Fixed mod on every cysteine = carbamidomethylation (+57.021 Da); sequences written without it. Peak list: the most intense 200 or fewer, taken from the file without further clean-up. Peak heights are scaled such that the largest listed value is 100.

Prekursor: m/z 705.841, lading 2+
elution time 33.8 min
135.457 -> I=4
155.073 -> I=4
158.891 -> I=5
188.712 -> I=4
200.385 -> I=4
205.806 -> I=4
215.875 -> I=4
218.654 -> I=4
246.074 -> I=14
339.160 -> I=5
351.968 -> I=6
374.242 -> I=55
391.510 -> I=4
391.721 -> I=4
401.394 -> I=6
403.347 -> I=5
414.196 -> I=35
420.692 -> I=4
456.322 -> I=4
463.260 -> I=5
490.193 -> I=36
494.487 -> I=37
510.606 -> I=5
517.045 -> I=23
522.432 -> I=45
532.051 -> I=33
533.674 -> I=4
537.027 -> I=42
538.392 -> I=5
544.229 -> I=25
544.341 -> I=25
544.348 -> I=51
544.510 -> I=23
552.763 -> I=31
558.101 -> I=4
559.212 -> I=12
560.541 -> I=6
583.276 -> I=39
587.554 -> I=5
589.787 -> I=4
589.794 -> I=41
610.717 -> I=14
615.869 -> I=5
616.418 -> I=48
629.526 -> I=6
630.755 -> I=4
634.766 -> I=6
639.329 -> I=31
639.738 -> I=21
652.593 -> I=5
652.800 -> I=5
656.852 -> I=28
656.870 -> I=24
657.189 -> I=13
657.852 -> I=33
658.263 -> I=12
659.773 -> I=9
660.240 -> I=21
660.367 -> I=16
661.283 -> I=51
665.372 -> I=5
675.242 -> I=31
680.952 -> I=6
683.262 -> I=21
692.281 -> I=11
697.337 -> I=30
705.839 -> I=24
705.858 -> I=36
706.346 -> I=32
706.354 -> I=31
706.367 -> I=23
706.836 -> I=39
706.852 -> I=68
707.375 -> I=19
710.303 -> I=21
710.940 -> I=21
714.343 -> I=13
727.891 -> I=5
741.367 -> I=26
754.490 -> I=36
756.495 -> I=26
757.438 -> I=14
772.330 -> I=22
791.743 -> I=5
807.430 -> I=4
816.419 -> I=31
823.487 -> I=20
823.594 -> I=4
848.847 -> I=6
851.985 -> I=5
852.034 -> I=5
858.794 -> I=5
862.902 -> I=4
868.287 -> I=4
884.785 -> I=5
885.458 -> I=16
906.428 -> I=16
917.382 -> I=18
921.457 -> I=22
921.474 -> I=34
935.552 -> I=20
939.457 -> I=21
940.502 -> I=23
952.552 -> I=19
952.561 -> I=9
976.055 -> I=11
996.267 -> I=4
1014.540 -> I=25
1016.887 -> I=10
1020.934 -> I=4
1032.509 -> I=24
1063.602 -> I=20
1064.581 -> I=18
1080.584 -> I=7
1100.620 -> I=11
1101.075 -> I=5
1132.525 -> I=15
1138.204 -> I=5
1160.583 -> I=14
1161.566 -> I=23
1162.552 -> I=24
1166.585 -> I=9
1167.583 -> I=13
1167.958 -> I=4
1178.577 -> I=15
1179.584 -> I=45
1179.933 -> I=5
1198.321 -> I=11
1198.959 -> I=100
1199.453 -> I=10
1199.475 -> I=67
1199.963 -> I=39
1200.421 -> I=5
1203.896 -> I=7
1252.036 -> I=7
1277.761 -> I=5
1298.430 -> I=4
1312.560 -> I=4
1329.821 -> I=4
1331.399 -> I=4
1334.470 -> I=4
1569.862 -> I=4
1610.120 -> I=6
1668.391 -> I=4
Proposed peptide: TMQES(ph)PLGLQVK
Certainty: almost certain, 99%
Theoretical neutral mass: 1409.6626 Da | Share of listed intensity explained: 22% | Precursor neutral mass: 1409.667 Da
Annotation: 374.242 [y(3)]; 490.193 [b(4)]; 544.348 [y(5)]; 559.212 [b(5)-H3PO4]; 589.794 [y(10)²⁺]; 656.852 [parent-H3PO4²⁺]; 657.189 [b(5)]; 697.337 [parent-NH3²⁺]; 705.839 [parent²⁺]; 706.346 [parent²⁺ M+1]; 754.490 [y(7)]; 823.487 [y(8)-H3PO4]; 921.474 [y(8)]; 939.457 [b(9)-H3PO4]; 952.552 [y(9)-H3PO4]; 1032.509 [y(9)-H2O]; 1080.584 [y(10)-H3PO4]; 1160.583 [y(10)-H2O]; 1161.566 [y(10)-NH3]; 1166.585 [b(11)-H3PO4]; 1178.577 [y(10)]

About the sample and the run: Sample: Homo sapiens. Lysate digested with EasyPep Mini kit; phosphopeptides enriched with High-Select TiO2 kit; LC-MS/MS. Sample conditions: strain: HEK293T; material: cell lysate; extract: TiO2 phosphopeptide enrichment; genotype: GFP only (control). The digestion used trypsin.